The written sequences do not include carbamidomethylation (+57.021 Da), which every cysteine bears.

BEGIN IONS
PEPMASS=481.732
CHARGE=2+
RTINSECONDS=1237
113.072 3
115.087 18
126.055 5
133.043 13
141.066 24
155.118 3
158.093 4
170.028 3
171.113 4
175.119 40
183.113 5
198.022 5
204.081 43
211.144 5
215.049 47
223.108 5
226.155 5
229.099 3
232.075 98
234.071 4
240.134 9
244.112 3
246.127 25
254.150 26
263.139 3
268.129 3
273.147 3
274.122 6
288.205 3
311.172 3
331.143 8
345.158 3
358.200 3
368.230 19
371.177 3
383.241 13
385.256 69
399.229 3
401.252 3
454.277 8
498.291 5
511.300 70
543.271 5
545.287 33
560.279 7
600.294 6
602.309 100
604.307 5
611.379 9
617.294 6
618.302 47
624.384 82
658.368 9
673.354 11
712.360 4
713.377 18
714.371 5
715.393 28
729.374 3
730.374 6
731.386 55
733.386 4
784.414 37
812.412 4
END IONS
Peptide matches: unknown
Neutral mass: 961.449 Da

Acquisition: Source organism: Homo sapiens. Anti-Flag immunoprecipitation with Flag peptide elution, SDS-PAGE with Coomassie staining, in-gel trypsin digestion (GluC for the kinase assay), LC-MS/MS on an Orbitrap Elite. The sample: strain: BT-549; material: cells; genotype: Flag-STING expression; treatment: anti-Flag immunoprecipitation. Digestion enzyme: trypsin. MS2 spectra: HCD, acquired on LTQ Orbitrap Elite.